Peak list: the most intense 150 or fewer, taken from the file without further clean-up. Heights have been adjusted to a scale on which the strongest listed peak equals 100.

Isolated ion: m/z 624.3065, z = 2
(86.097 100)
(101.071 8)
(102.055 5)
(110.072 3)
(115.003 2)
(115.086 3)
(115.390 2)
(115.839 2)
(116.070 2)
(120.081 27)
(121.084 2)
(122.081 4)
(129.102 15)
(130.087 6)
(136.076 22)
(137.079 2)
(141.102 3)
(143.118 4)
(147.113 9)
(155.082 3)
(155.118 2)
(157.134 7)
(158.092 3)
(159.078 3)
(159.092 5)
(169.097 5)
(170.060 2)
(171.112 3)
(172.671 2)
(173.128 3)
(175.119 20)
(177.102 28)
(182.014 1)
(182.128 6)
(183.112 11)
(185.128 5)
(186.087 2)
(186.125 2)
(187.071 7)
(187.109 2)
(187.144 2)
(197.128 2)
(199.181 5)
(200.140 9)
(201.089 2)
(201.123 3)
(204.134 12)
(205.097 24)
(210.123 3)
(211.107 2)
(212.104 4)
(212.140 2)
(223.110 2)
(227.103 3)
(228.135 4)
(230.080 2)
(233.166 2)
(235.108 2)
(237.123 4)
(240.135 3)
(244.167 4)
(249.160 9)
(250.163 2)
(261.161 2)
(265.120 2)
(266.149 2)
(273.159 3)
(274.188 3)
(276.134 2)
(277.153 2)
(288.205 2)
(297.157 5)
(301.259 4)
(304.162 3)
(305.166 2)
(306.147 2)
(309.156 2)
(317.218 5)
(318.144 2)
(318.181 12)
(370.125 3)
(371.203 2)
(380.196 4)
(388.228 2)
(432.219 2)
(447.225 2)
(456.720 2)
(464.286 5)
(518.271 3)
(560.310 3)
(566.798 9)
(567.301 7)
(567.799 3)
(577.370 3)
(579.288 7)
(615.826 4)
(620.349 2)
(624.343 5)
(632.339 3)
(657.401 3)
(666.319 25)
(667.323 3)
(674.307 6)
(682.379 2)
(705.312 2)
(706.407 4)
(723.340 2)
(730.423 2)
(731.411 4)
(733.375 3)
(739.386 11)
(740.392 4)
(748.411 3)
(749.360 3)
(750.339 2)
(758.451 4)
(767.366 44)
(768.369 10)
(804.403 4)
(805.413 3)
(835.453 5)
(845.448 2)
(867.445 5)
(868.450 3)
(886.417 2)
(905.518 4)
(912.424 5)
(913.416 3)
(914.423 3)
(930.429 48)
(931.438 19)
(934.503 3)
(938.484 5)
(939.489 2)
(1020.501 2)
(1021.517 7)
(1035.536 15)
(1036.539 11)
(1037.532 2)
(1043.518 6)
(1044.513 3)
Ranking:
1. GFIYTSFQER | confident
Mods: none
Mass error: +0.2 ppm
Bonds covered: 8 of 9
Precursor neutral mass: 1246.598 Da
Residues whose order the peaks leave open: G1-F2
Assignments: 86.10: imm. L/I, 930.43: y7, 767.37: y6, 177.10: a2, 120.08: imm. F, 666.32: y5, 205.10: b2, 136.08: imm. Y, 175.12: y1, 931.44: y7 isotope, 318.18: b3, 768.37: y6 isotope, 249.16: int(IY-CO), 101.07: imm. Q, 579.29: y4, 1043.52: y8, 102.06: imm. E, 912.42: y7-H2O, 237.12: int(YT-CO), 667.32: y5 isotope, 304.16: y2, 158.09: y1-NH3, 1044.51: y8 isotope, 749.36: y6-H2O, 121.08: imm. F isotope, 261.16: int(FI), 750.34: y6-NH3, 235.11: int(SF), 265.12: int(YT), 277.15: int(IY), 233.17: int(FI-CO), 137.08: imm. Y isotope, 276.13: int(FQ), 250.16: int(IY-CO) isotope, 432.22: y3
Further peaks fit a co-eluting peptide: QVGEEELFLGK, charge 2, m/z 624.83; its peaks: 147.11: y1, 204.13: y2, 228.14: b2, 317.22: y3, 464.29: y4, 577.37: y5, 835.45: y7, 1021.52: y9

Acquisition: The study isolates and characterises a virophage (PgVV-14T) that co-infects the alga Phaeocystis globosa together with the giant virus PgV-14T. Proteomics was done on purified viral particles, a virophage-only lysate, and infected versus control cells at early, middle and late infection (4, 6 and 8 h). Viral lysates: SDS lysis, SDS-PAGE and in-gel trypsin digestion, 60 min gradient. Cells: SDS lysis, bead beating and sonication, S-Trap in-solution trypsin digestion, 120 min gradient. Nano-LC-MS/MS on Q Exactive Plus or HF, positive mode, data-dependent HCD. Conditions of this sample: method: Q Exactive HF. Enzyme: trypsin. Method used for fragmentation: HCD.